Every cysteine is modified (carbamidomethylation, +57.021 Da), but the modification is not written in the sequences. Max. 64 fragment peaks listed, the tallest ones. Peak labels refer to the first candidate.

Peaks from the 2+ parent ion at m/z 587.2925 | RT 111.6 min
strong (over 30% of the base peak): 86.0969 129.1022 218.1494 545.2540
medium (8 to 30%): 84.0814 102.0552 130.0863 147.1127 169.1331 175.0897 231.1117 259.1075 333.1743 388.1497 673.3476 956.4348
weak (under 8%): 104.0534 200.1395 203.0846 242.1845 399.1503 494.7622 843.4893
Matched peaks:
| m/z | ion |
|---|---|
| 147.1127 | y1 +K |
| 218.1494 | y2 +A |
| 333.1743 | y3 +D |
| 545.2540 | y5 +PD |
| 673.3476 | y6 +K |
| 259.1075 | b2 +(-17.03)-QF |
| 388.1497 | b3 +E |
| 956.4348 | b8 |
| 129.1022 | y1-H2O |
| 130.0863 | y1-NH3 |
| 200.1395 | y2-H2O |
| 231.1117 | a2 |
| 242.1845 | int LK |
| 399.1503 | int PDDA |
| 84.0814 | imm K-NH3 |
| 86.0969 | imm L/I |
| 102.0552 | imm E |
Peptide call: (-17.03)-QFELKPDDAK
Probability correct: 99%
Calculated mass: 1172.5714 Da
Precursor error: -0.8 ppm
Backbone bonds with an ion: 7 of 9
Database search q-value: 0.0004
Protein: Trigger factor (tig, Q88KJ1)
Residues: 356-365
Observed mass: 1172.570 Da
Residues the ladder does not order: Q1-F2, P6-D7

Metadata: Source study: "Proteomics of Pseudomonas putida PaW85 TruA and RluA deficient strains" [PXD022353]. Taxonomy: Pseudomonas putida KT2440. Sample details: strain: PaW85 (KT2440 isogenic); material: whole cells; genotype: rluA deletion; medium: M9 glucose + casamino acids; time: mid-log phase. Digestion of the proteins employed trypsin. Spectrometer: LTQ Orbitrap XL.